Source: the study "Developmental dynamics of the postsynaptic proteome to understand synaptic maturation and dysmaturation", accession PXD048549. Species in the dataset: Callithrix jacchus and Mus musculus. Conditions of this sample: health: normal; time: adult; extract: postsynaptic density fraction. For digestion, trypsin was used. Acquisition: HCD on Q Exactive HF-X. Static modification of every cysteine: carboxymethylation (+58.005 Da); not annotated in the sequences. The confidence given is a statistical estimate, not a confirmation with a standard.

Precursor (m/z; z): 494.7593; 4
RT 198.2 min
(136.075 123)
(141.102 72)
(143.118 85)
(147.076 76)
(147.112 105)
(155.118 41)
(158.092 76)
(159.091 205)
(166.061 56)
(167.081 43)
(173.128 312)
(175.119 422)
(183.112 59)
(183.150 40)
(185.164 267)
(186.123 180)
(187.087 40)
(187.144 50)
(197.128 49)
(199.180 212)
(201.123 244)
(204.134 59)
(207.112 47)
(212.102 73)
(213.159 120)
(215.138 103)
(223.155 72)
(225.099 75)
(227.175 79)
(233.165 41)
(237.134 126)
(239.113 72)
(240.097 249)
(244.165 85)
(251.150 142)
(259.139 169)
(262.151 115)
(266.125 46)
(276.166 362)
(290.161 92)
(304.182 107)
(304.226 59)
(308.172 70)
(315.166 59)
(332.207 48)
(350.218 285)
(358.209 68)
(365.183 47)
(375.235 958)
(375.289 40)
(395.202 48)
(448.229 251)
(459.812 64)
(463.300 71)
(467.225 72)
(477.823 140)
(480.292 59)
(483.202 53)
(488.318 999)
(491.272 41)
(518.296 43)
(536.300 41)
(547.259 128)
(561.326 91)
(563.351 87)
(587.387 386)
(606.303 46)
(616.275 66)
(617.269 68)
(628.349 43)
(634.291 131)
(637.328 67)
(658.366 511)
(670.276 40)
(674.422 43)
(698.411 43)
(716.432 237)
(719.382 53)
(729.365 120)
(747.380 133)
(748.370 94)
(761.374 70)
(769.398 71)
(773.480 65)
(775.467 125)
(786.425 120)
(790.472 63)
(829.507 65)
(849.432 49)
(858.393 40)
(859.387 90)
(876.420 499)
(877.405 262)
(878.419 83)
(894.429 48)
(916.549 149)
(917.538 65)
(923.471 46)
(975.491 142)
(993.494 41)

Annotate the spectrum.
- 175.119: y1 +R
- 262.151: y2 +S
- 448.229: y3 +W
- 658.366: y5 +PL
- 786.425: y6 +Q
- 213.159: b2 +LV
- 350.218: b3 +H
- 463.300: b4 +L
- 158.092: y1-NH3
- 769.398: y6-NH3
- 332.207: b3-H2O
- 185.164: a2
- 536.300: internal VHLW
- 159.091: imm. W

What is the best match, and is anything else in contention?
LVHLWSSETHQPLWSR 99%
Probable second peptide in the scan: EQGIHSLEVLVTR, charge 3, m/z 494.28; its peaks: y2 276.166, y3 375.235, y4 488.318, y5 587.387, y6 716.432, y7 829.507, b8 894.429, y8 916.549, b9 993.494